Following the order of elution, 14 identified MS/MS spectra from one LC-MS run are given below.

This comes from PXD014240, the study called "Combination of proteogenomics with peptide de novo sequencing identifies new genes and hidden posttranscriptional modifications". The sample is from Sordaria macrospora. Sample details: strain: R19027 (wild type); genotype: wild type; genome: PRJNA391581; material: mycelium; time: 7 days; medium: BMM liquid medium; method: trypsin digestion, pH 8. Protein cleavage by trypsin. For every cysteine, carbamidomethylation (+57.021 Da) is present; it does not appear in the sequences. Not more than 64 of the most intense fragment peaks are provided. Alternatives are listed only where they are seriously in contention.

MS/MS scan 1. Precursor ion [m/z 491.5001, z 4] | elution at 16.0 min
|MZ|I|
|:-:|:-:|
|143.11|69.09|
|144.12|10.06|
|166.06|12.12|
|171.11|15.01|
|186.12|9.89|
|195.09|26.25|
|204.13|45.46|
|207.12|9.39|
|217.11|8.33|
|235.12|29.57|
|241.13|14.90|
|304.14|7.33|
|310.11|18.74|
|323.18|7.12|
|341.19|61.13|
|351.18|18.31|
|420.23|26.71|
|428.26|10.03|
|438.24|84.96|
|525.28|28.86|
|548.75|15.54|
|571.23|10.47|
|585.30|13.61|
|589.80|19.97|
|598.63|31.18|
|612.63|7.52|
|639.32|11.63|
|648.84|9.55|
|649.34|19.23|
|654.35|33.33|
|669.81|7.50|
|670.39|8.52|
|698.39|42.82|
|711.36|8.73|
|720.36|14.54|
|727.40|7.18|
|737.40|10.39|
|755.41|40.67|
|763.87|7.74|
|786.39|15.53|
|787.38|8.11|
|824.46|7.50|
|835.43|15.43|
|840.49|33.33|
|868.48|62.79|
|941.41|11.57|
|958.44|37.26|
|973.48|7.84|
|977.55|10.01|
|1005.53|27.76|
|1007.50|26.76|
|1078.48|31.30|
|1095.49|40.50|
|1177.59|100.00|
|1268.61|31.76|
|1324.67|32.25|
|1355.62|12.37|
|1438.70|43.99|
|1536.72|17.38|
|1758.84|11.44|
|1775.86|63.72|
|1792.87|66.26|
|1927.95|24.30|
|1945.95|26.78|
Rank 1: GLTRPETIHGDFNSPHGK
Estimated confidence: 0.99
Peak identities:
204.13 y2
341.19 y3
438.24 y4
525.28 y5
639.32 y6
786.39 y7
958.44 y9
1095.49 y10
1792.87 y16
171.11 b2
428.26 b4
654.35 b6
755.41 b7
868.48 b8
1005.53 b9
1177.59 b11
1324.67 b12
1438.70 b13
186.12 y2-H2O
323.18 y3-H2O
420.23 y4-H2O
941.41 y9-NH3
1078.48 y10-NH3
1775.86 y16-NH3
737.40 b7-H2O
840.49 a8
977.55 a9
195.09 int(HG)
207.12 int(PH-CO)
235.12 int(PH)
310.11 int(HGD)

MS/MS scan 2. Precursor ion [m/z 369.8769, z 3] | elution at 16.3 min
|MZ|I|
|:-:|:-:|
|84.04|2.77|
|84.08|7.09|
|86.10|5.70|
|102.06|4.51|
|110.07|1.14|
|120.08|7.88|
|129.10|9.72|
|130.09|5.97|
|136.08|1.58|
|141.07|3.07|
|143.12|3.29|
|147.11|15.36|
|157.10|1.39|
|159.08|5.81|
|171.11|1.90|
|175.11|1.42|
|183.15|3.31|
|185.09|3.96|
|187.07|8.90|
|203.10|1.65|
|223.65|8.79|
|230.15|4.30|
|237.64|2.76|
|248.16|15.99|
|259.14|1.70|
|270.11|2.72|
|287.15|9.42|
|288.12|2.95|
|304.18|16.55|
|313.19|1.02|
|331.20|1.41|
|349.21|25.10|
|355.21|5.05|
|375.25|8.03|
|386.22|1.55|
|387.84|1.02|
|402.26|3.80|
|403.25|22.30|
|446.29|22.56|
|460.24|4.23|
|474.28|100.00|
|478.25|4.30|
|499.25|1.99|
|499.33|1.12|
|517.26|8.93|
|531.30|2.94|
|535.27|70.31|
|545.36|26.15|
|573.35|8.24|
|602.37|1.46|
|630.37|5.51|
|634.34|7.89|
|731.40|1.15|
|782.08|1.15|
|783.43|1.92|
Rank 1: FRVAVGETTK
Estimated confidence: 0.99
Peak identities:
147.11 y1
248.16 y2
349.21 y3
175.11 y3++
478.25 y4
535.27 y5
634.34 y6
304.18 b2
403.25 b3
474.28 b4
237.64 b4++
573.35 b5
630.37 b6
129.10 y1-H2O
130.09 y1-NH3
230.15 y2-H2O
331.20 y3-H2O
460.24 y4-H2O
517.26 y5-H2O
259.14 y5-H2O++
287.15 b2-NH3
386.22 b3-NH3
375.25 a3
446.29 a4
545.36 a5
602.37 a6
143.12 int(VA-CO)
157.10 int(VG)
159.08 int(GE-CO)
171.11 int(VA)
185.09 int(TT-H2O)
187.07 int(GE)
203.10 int(TT)
270.11 int(GET-H2O)
288.12 int(GET)
84.04 E-H2O immonium
84.08 K-NH3 immonium
102.06 E immonium
120.08 F immonium

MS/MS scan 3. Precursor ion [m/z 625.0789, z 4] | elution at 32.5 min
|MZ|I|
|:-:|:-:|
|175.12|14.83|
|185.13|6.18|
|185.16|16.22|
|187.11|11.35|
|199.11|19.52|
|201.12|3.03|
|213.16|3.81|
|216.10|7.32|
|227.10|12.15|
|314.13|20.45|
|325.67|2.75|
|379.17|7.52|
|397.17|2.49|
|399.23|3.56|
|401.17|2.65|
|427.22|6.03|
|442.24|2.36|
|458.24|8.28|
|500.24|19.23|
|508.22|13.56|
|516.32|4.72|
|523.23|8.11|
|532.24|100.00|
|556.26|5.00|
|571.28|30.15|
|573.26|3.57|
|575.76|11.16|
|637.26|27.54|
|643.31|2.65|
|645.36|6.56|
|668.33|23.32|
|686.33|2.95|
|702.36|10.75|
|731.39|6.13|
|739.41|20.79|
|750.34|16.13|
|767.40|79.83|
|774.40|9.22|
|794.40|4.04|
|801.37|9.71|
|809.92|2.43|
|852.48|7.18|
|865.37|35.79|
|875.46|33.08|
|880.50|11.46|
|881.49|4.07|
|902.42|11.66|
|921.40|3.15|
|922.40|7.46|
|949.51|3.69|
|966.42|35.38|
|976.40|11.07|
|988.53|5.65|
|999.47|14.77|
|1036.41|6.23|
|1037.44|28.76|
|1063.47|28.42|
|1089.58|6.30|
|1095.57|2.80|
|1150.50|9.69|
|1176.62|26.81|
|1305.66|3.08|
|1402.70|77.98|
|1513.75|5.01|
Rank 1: VRGEEPVLSQPESTITEENVRK
Estimated confidence: 0.99
Peak identities:
516.32 y4
645.36 y5
774.40 y6
875.46 y7
988.53 y8
1089.58 y9
1176.62 y10
1305.66 y11
1402.70 y12
442.24 b4
571.28 b5
668.33 b6
767.40 b7
880.50 b8
1095.57 b10
1513.75 y13-NH3
325.67 b6-H2O++
949.51 b9-H2O
739.41 a7
314.13 int(PES)

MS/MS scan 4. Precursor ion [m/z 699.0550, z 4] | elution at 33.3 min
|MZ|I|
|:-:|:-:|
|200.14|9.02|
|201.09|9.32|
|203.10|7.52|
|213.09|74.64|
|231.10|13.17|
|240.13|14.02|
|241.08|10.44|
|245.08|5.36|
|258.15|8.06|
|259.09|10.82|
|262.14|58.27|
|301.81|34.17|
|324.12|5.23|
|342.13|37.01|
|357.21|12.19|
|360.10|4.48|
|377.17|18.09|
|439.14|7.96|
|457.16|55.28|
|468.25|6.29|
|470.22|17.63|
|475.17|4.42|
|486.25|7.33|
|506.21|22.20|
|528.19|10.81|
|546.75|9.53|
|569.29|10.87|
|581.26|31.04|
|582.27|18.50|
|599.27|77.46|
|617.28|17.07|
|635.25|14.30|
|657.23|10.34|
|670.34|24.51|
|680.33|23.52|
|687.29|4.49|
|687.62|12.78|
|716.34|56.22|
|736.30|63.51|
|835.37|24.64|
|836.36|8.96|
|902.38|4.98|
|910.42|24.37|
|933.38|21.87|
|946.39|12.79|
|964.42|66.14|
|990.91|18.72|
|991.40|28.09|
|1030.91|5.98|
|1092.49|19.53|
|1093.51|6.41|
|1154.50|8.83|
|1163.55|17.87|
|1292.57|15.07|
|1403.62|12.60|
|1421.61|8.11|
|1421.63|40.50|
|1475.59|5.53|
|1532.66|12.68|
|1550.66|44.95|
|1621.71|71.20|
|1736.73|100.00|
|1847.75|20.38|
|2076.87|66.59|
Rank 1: ETEKEVPDEDAEEEAKEVTEEDDK
Estimated confidence: 0.99
Peak identities:
262.14 y2
377.17 y3
506.21 y4
635.25 y5
736.30 y6
835.37 y7
964.42 y8
1092.49 y9
546.75 y9++
1163.55 y10
582.27 y10++
1292.57 y11
1421.63 y12
1550.66 y13
1621.71 y14
1736.73 y15
933.38 y16++
990.91 y17++
231.10 b2
617.28 b5
716.34 b6
946.39 y8-H2O
1403.62 y12-H2O
1532.66 y13-H2O
1847.75 y16-H2O
1030.91 y18-NH3++
213.09 b2-H2O
342.13 b3-H2O
470.22 b4-H2O
599.27 b5-H2O
910.42 b8-H2O
1154.50 b10-H2O
203.10 a2
200.14 int(AK)
201.09 int(AE)
240.13 int(EK-H2O)
241.08 int(EE-H2O)
245.08 int(DE)
258.15 int(EK)
259.09 int(EE)
357.21 int(KEV)
360.10 int(DED)
457.16 int(PDED)
475.17 int(TEED)
486.25 int(EKEV)
657.23 int(PDEDAE)

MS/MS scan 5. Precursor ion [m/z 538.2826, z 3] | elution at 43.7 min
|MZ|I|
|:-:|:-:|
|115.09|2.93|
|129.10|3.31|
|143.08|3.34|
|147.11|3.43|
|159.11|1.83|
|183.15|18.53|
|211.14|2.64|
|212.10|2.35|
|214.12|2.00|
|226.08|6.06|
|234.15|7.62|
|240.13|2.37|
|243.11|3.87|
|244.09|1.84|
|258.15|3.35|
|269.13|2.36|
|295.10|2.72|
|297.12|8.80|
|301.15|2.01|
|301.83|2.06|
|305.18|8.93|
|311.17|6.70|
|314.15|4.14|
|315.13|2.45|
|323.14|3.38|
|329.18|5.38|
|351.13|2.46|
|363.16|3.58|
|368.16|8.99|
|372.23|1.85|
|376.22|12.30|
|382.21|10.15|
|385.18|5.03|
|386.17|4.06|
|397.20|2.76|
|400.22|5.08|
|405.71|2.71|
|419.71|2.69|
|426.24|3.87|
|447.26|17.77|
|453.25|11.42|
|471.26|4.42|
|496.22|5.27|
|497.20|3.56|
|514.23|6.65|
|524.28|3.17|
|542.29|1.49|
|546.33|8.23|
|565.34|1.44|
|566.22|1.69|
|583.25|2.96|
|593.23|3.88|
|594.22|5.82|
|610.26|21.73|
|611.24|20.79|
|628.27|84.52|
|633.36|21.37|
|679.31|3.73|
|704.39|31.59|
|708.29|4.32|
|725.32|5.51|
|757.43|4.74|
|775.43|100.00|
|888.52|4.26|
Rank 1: QNAAENPIAASVAAASK
Estimated confidence: 0.99
Peak identities:
147.11 y1
234.15 y2
305.18 y3
376.22 y4
447.26 y5
546.33 y6
633.36 y7
704.39 y8
775.43 y9
888.52 y10
243.11 b2
314.15 b3
385.18 b4
514.23 b5
628.27 b6
725.32 b7
129.10 y1-H2O
757.43 y9-H2O
226.08 b2-NH3
297.12 b3-NH3
368.16 b4-NH3
496.22 b5-H2O
497.20 b5-NH3
610.26 b6-H2O
611.24 b6-NH3
708.29 b7-NH3
115.09 int(AA-CO)
143.08 int(AA)
183.15 int(PI-CO)
211.14 int(PI)
212.10 int(NP)
214.12 int(AAA)
240.13 int(ASV-H2O)
244.09 int(EN)
258.15 int(ASV)
301.15 int(AAAS)
315.13 int(AEN)
329.18 int(AASV)
386.17 int(NAAE)

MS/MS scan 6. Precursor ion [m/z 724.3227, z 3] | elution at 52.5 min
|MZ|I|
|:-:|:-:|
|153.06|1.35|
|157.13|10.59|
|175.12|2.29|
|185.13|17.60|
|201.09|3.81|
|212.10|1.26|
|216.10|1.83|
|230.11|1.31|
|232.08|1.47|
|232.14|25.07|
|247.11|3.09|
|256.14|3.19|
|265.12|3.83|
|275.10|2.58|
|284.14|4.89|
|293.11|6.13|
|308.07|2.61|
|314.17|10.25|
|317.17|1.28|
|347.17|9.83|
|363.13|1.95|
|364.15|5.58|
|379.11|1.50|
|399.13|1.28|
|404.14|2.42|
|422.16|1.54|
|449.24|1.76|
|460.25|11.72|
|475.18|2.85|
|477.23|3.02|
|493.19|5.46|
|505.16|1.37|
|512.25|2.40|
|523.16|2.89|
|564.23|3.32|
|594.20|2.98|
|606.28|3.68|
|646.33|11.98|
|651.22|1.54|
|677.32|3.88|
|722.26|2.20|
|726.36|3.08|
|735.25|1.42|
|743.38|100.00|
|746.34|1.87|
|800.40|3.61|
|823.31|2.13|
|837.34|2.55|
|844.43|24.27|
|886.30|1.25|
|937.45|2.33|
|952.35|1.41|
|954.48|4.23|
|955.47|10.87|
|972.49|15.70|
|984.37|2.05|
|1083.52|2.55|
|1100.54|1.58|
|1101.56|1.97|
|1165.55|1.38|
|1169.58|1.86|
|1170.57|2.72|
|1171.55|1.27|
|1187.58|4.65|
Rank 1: IAEYEACM[Oxidation]SQQTPWLDGR
Estimated confidence: 0.99
Peak identities:
175.12 y1
232.14 y2
347.17 y3
460.25 y4
646.33 y5
743.38 y6
844.43 y7
972.49 y8
1100.54 y9
1187.58 y10
185.13 b2
314.17 b3
477.23 b4
606.28 b5
677.32 b6
837.34 b7
984.37 b8
954.48 y8-H2O
955.47 y8-NH3
1083.52 y9-NH3
1169.58 y10-H2O
157.13 a2
449.24 a4
201.09 int(AE)
212.10 int(QT-H2O)
216.10 int(SQ)
230.11 int(QT)
232.08 int(AC)
256.14 int(PW-CO)
265.12 int(EY-CO)
275.10 int(EY-H2O)
284.14 int(PW)
293.11 int(EY)
308.07 int(CM[Oxidation])
363.13 int(M[Oxidation]SQ)
364.15 int(AEY)
379.11 int(ACM[Oxidation])
404.14 int(EYE-H2O)
422.16 int(EYE)
493.19 int(AEYE)
512.25 int(PWLD)
523.16 int(CM[Oxidation]SQ)

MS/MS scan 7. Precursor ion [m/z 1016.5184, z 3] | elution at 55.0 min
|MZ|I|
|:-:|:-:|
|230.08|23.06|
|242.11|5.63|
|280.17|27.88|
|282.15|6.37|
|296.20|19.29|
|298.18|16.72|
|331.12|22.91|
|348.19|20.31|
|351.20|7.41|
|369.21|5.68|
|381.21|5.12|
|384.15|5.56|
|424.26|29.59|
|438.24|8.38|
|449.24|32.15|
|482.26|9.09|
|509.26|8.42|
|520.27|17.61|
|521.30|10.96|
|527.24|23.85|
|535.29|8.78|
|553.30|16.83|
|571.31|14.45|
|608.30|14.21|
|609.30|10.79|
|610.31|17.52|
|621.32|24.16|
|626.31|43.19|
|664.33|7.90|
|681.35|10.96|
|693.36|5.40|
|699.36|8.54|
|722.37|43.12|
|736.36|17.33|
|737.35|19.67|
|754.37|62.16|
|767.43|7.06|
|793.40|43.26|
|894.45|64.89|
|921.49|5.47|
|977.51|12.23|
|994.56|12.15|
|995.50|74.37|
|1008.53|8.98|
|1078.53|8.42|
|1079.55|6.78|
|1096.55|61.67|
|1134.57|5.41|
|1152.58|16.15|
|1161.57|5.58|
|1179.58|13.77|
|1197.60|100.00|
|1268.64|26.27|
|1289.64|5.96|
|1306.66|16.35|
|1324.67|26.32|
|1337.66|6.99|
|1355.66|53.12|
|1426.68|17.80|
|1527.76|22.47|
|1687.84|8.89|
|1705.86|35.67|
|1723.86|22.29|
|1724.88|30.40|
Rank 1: NDTPVVQPTTVTAPVTASATTTTATTATSNK
Estimated confidence: 0.99
Peak identities:
348.19 y3
449.24 y4
520.27 y5
621.32 y6
722.37 y7
793.40 y8
894.45 y9
995.50 y10
1096.55 y11
1197.60 y12
1268.64 y13
1355.66 y14
1527.76 y16
1723.86 y18
230.08 b2
331.12 b3
527.24 b5
626.31 b6
754.37 b7
1152.58 b11
1324.67 b13
1078.53 y11-H2O
1179.58 y12-H2O
1337.66 y14-H2O
1705.86 y18-H2O
608.30 b6-H2O
736.36 b7-H2O
737.35 b7-NH3
1134.57 b11-H2O
1306.66 b13-H2O
280.17 int(TPV-H2O)
296.20 int(PVV)
298.18 int(TPV)
369.21 int(VTAP)
424.26 int(PVVQ)
571.31 int(PTTVTA)

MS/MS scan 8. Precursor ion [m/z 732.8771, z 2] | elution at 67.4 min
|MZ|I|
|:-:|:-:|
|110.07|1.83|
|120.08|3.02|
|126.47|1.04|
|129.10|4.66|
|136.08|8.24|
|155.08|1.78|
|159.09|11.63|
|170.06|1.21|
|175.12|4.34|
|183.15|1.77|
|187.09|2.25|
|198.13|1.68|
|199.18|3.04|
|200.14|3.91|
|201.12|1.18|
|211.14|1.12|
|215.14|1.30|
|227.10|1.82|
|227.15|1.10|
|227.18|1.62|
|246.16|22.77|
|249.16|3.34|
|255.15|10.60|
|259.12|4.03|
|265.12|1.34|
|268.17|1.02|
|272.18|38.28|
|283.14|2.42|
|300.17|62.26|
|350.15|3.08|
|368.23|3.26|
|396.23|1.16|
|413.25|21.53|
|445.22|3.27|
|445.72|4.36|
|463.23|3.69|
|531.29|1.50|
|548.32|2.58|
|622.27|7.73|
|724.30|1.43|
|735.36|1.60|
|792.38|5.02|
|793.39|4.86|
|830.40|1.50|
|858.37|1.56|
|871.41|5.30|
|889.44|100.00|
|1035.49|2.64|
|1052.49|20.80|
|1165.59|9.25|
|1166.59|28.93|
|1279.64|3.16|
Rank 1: WLLYPGISSSDAR
Estimated confidence: 0.99
Peak identities:
175.12 y1
246.16 y2
622.27 y6
735.36 y7
792.38 y8
889.44 y9
445.22 y9++
1052.49 y10
1165.59 y11
300.17 b2
413.25 b3
871.41 y9-H2O
272.18 a2
155.08 int(PG)
199.18 int(LL-CO)
201.12 int(IS)
227.18 int(LL)
268.17 int(PGI)
136.08 Y immonium
159.09 W immonium

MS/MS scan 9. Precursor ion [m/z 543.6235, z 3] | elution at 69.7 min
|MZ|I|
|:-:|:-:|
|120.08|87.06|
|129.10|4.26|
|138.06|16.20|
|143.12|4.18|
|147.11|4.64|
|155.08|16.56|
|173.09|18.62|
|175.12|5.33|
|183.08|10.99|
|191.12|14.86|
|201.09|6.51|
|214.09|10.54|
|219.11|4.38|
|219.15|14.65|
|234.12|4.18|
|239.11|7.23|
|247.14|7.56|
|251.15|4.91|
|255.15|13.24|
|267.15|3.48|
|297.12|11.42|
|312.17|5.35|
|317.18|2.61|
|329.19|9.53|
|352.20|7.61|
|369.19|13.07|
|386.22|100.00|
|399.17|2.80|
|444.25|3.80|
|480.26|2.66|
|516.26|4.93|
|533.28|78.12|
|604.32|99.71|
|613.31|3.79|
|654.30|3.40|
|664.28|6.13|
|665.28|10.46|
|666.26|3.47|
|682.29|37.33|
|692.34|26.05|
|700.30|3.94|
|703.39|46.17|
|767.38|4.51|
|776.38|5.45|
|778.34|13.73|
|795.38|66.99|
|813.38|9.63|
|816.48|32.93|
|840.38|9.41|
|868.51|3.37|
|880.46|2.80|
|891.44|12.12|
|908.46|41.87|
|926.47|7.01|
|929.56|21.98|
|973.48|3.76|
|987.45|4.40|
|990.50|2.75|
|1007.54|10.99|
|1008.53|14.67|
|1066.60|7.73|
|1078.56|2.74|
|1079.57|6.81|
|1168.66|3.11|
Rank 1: EANFTHLLVAFGGPR
Estimated confidence: 0.99
Peak identities:
175.12 y1
329.19 y3
386.22 y4
533.28 y5
267.15 y5++
604.32 y6
703.39 y7
352.20 y7++
816.48 y8
929.56 y9
1066.60 y10
201.09 b2
700.30 b6
926.47 b8
255.15 y2-NH3
312.17 y3-NH3
369.19 y4-NH3
516.26 y5-NH3
183.08 b2-H2O
297.12 b3-H2O
682.29 b6-H2O
795.38 b7-H2O
908.46 b8-H2O
1007.54 b9-H2O
1078.56 b10-H2O
173.09 a2
155.08 int(GP)
191.12 int(AF-CO)
219.11 int(AF)
239.11 int(TH)
251.15 int(HL)
120.08 F immonium

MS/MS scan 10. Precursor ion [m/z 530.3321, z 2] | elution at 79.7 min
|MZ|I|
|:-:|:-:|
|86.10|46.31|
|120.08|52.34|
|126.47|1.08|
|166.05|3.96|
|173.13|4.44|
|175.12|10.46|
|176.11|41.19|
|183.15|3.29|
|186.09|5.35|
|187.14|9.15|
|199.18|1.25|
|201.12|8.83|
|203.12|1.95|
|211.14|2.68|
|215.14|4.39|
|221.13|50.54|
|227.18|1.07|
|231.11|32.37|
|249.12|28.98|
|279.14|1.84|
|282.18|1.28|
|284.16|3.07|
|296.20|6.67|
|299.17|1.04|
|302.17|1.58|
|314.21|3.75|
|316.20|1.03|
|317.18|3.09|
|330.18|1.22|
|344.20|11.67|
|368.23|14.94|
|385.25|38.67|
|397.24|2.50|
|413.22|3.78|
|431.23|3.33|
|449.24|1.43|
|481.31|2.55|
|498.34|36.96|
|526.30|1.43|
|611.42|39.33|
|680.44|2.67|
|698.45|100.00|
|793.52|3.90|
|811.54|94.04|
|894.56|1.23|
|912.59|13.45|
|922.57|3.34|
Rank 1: FTLSLLPIR
Estimated confidence: 0.99
Peak identities:
175.12 y1
385.25 y3
498.34 y4
611.42 y5
698.45 y6
811.54 y7
912.59 y8
249.12 b2
449.24 b4
368.23 y3-NH3
481.31 y4-NH3
680.44 y6-H2O
793.52 y7-H2O
231.11 b2-H2O
344.20 b3-H2O
431.23 b4-H2O
221.13 a2
173.13 int(LS-CO)
183.15 int(LP-CO)
187.14 int(TL-CO)
199.18 int(LL-CO)
201.12 int(LS)
211.14 int(LP)
215.14 int(TL)
227.18 int(LL)
284.16 int(TLS-H2O)
296.20 int(LSL-H2O)
302.17 int(TLS)
314.21 int(LSL)
86.10 L/I immonium
120.08 F immonium

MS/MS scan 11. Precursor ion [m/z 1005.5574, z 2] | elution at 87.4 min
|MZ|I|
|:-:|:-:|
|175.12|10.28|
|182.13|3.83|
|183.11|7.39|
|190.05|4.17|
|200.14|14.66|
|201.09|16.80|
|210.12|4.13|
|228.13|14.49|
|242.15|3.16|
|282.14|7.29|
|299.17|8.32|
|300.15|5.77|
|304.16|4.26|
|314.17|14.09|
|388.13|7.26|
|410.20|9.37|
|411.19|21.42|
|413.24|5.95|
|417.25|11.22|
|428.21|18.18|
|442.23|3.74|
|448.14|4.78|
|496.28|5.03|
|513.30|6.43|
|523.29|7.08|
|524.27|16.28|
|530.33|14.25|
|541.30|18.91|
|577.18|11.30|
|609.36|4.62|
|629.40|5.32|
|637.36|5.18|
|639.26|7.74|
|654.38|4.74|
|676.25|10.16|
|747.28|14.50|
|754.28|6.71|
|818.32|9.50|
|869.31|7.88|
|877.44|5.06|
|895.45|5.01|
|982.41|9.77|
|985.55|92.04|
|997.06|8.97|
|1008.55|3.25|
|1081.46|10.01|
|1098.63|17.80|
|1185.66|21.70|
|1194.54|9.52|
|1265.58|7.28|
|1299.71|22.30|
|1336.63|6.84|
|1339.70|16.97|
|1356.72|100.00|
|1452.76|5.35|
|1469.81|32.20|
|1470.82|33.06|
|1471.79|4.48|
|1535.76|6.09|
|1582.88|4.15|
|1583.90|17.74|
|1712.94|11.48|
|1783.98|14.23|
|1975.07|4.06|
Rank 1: QVAELIGNSLPQMVILER
Estimated confidence: 0.99
Peak identities:
175.12 y1
304.16 y2
417.25 y3
530.33 y4
629.40 y5
985.55 y8
1098.63 y9
1185.66 y10
1299.71 y11
1356.72 y12
1469.81 y13
228.13 b2
299.17 b3
428.21 b4
541.30 b5
654.38 b6
513.30 y4-NH3
1339.70 y12-NH3
210.12 b2-H2O
282.14 b3-NH3
410.20 b4-H2O
411.19 b4-NH3
523.29 b5-H2O
524.27 b5-NH3
637.36 b6-NH3
895.45 b9-NH3
200.14 a2
201.09 int(AE)
300.15 int(VAE)
314.17 int(AEL)
413.24 int(VAEL)
1470.82 y13 isotope

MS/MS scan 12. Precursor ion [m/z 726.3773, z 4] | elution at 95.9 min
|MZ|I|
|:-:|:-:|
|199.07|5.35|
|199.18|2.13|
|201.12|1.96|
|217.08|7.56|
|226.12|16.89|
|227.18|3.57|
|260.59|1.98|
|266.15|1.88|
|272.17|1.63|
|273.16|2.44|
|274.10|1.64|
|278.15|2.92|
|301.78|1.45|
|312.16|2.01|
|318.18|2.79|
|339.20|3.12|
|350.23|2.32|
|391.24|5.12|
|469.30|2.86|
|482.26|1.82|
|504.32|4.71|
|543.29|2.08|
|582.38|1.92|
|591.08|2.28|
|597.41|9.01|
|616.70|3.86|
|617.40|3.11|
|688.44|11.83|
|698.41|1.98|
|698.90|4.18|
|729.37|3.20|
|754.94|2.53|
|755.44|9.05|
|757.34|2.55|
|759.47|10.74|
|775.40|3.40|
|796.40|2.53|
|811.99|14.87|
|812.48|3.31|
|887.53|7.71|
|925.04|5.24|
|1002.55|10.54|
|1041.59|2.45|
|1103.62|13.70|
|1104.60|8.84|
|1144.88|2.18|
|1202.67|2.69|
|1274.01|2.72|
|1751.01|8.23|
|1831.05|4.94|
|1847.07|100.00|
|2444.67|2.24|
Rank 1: VAFPQWGPTTTGGNASQVTDGAAAILLMK
Estimated confidence: 0.90
Peak identities:
278.15 y2
391.24 y3
504.32 y4
617.40 y5
688.44 y6
759.47 y7
887.53 y9
1002.55 y10
1103.62 y11
1202.67 y12
318.18 b3
543.29 b5
729.37 b6
274.10 int(TDG)

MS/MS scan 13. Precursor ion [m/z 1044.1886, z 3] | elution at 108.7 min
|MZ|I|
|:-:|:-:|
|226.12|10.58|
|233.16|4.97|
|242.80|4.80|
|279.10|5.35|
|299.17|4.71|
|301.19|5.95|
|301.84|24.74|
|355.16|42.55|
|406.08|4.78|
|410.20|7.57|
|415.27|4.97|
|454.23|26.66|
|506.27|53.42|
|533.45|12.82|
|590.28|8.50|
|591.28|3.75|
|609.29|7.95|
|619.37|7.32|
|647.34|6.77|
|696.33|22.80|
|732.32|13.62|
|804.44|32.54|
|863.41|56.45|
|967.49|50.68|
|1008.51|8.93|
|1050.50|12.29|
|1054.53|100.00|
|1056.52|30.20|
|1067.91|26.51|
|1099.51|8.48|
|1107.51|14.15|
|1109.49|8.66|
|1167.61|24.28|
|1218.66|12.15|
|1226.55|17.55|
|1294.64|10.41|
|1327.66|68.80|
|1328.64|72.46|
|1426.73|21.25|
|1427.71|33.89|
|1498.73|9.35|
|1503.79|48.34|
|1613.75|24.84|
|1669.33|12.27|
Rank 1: EAHASISPWAGINALDAVCLSYNAISMLR
Estimated confidence: 0.90
Peak identities:
506.27 y4
619.37 y5
804.44 y7
967.49 y8
1054.53 y9
1167.61 y10
1327.66 y11
1426.73 y12
609.29 b6
696.33 b7
1050.50 b10
1107.51 b11
591.28 b6-H2O
299.17 int(INA)

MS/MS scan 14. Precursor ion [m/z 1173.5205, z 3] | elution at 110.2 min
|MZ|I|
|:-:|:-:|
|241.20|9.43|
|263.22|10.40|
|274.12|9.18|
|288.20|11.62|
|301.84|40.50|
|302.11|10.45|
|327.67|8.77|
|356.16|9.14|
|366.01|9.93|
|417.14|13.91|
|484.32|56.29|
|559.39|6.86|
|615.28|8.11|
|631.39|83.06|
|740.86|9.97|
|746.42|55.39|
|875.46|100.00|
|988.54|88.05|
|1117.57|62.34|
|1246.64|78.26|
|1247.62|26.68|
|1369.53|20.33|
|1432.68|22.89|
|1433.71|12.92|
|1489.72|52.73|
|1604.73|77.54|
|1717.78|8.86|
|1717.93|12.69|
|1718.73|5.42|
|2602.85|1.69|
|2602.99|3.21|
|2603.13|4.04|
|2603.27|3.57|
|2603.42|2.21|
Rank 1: EMLDKDSTGNYDWDMIDGWEELEDFPVLR
Estimated confidence: 0.90
Peak identities:
288.20 y2
484.32 y4
631.39 y5
746.42 y6
875.46 y7
988.54 y8
1117.57 y9
1246.64 y10
1432.68 y11
1489.72 y12
1604.73 y13
1369.53 b12
356.16 b3-H2O
274.12 int(DW-CO)
302.11 int(DW)
417.14 int(DWD)